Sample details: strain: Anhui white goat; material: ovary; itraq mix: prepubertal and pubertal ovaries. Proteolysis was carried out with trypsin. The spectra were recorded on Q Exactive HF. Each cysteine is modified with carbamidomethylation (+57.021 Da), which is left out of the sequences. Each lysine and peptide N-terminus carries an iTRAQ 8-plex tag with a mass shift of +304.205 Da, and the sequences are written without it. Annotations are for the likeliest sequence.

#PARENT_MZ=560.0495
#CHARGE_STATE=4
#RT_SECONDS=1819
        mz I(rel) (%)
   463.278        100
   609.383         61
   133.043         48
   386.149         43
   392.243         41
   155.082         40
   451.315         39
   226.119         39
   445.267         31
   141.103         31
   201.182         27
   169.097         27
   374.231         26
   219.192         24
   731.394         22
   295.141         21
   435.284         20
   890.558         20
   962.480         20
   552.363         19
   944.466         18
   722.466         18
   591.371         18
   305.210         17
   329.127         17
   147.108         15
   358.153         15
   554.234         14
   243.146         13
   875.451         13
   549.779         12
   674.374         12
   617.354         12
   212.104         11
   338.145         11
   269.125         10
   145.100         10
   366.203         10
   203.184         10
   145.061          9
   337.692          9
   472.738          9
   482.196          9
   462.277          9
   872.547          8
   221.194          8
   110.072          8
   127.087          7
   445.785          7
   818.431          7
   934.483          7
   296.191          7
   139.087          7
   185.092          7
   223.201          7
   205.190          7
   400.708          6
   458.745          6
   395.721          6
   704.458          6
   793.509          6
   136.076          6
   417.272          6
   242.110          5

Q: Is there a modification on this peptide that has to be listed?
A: Negative.

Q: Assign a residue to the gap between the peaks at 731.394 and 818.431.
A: Measured gap 87.037 versus residue mass 87.032: a match to serine (S).

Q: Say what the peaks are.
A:
- int(PG-CO), 127.09
- imm. C(cam), 133.04
- int(AP-CO), 141.10
- int(GS), 145.06
- int(PG), 155.08
- int(AP), 169.10
- int(SP), 185.09
- int(PGG), 212.10
- int(APG), 226.12
- int(GSP), 242.11
- int(PGGG), 269.13
- y3-H2O++, 296.19
- whole tag, 305.21
- int(ACP), 329.13
- int(PGAC), 386.15
- b1, 392.24
- a2, 435.28
- b2-H2O, 445.27
- y6++, 445.79
- y1, 451.32
- b2, 463.28
- y2, 552.36
- int(PGACPA), 554.23
- y3-H2O, 591.37
- y3, 609.38
- b4, 617.35
- b5, 674.37
- y4-H2O, 704.46
- y4, 722.47
- b6, 731.39
- y5, 793.51
- b7, 818.43
- y6-H2O, 872.55
- b8, 875.45
- y6, 890.56
- a9, 934.48
- b9-H2O, 944.47
- b9, 962.48

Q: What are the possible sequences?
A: SAPGGGSGSPGACPALGTK
Confidence: very strong

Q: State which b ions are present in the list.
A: b1, b2, b4, b5, b6, b7, b8 and b9.

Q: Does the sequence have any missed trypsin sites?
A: The peptide contains none.